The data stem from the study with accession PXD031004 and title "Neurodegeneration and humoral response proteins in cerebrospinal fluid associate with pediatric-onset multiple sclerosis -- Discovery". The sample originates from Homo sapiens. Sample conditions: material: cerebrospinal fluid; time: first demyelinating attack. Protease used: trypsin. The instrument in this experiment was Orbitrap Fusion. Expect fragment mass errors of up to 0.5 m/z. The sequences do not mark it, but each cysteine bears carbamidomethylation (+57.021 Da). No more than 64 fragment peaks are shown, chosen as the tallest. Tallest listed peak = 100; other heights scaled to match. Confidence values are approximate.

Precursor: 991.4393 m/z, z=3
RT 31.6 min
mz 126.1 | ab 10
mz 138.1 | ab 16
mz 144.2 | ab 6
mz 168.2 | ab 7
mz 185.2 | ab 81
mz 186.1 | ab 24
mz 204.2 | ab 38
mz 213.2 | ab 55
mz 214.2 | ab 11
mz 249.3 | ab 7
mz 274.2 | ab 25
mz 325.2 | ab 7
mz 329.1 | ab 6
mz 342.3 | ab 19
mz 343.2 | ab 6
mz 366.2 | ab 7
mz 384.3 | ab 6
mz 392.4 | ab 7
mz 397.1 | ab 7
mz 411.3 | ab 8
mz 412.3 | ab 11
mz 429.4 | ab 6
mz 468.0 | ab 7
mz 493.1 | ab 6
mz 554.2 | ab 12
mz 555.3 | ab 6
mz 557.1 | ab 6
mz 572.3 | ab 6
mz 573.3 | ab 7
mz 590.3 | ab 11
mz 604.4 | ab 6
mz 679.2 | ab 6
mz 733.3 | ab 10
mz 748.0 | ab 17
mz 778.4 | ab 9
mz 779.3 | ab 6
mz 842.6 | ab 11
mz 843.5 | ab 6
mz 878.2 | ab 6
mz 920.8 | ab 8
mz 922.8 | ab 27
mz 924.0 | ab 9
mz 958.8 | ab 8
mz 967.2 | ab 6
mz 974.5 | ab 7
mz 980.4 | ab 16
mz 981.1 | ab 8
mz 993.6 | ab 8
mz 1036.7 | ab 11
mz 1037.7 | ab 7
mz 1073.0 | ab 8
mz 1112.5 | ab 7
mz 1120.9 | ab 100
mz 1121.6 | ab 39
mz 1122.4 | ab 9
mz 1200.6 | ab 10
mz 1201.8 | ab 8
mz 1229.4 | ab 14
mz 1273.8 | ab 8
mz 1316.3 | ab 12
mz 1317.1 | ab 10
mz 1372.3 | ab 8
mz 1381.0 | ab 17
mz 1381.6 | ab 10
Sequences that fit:
1. LVESSGCPALDCPESHQITLSHSCCK (confidence 90%)
Calculated monoisotopic mass: 2971.2932 Da
Bonds covered: 12 of 25
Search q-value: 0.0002
Protein's organism: Homo sapiens
Order not shown by the fragments: L1-V2, P8-A9, P13-L20, S21-H22, S23-K26
Fragment ions: 554.2 = y4 | 778.4 = y6 | 842.6 = y14^2 | 922.8 = y15^2 | 980.4 = y16^2 | 1036.7 = y17^2 | 1120.9 = y19^2 | 1200.6 = y20^2 | 1229.4 = y21^2 | 1316.3 = y23^2 | 1381.0 = y24^2 | 920.8 = y24^3 | 213.2 = b2 | 342.3 = b3 | 429.4 = b4 | 573.3 = b6 | 733.3 = b7 | 974.5 = y8-18 | 411.3 = b4-18 | 185.2 = a2